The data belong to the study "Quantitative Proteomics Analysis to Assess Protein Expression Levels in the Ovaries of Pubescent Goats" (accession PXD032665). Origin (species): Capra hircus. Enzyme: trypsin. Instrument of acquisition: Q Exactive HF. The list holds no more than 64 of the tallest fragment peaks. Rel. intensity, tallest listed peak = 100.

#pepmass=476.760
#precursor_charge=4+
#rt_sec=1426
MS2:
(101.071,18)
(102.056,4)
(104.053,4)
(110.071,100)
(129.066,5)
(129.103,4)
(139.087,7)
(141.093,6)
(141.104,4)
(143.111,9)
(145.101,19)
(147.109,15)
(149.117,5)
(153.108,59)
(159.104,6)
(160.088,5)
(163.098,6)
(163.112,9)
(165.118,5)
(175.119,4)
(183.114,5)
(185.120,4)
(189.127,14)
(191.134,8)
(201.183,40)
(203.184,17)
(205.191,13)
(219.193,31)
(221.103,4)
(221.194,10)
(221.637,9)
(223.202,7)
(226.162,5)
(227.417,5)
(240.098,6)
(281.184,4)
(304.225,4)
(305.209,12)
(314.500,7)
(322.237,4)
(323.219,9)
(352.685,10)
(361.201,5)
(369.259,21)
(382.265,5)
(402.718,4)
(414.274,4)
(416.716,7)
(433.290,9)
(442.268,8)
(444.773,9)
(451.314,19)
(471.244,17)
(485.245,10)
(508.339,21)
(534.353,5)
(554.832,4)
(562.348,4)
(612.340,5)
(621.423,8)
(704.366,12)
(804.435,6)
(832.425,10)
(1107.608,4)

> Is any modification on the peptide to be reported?
Yes, the peptide is modified: an iTRAQ 8-plex tag on the N-terminus and an iTRAQ 8-plex tag on K10.

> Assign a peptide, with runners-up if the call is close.
#1 [iTRAQ8plex]-HFDQHIENQK[iTRAQ8plex] - 0.95

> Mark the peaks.
101.071 imm. Q; 102.056 imm. E; 110.071 imm. H; 221.637 b1^2+; 226.162 y1^2+; 305.209 tag ion; 352.685 b3^2+; 414.274 a1; 416.716 b4^2+; 442.268 b1; 451.314 y1; 485.245 b5^2+; 562.348 y2-NH3; 704.366 b3; 832.425 b4

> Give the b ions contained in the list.
b1, b3, b4 and b5.

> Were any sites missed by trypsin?
None were missed.

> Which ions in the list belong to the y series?
y1.

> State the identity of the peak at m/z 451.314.
The identity of the m/z 451.314 peak is y1: the last residue (K), charge 1+.